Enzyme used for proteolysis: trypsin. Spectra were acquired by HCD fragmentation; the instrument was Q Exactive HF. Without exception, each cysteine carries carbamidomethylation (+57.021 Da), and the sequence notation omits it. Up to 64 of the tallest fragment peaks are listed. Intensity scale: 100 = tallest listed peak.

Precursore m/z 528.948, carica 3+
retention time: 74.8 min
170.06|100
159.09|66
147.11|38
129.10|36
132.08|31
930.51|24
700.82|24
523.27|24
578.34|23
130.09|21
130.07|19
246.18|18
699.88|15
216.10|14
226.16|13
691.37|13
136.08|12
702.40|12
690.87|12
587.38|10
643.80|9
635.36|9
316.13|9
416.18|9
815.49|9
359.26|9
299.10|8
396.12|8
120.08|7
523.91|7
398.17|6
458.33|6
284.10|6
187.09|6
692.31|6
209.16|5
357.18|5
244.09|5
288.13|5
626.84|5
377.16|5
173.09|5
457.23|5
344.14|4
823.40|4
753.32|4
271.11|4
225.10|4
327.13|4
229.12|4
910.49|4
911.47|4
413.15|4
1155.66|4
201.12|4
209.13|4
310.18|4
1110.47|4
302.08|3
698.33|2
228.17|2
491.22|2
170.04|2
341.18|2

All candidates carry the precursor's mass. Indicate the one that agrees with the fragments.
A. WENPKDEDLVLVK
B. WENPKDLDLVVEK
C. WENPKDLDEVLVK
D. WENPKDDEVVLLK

C (WENPKDLDEVLVK). Matched b and y ions: 11 for A, 10 for B, 13 for C and 8 for D.

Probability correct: 0.99
Ions assigned:
y(1) 147.11
y(2) 246.18
y(3) 359.26
y(4) 458.33
y(5) 587.38
y(6) 702.40
y(7) 815.49
y(8) 930.51
y(10) 1155.66
y(10)^2+ 578.34
y(11)^2+ 635.36
y(12)^2+ 699.88
b(2) 316.13
y(1)-H2O 129.10
y(1)-NH3 130.09
y(2)-H2O 228.17
y(11)-NH3^2+ 626.84
y(12)-H2O^2+ 690.87
b(3)-NH3 413.15
b(6)-NH3 753.32
b(6)-NH3^2+ 377.16
b(8)-NH3^2+ 491.22
b(9)-NH3 1110.47
a(2) 288.13
parent-NH3^3+ 523.27
DL-CO internal 201.12
PK internal 226.16
DL internal 229.12
EN internal 244.09
PKD internal 341.18
DLD internal 344.14
LDEV internal 457.23
PKDLDE internal 698.33
immonium W 159.09
y(12)-H2O^2+ iso1 691.37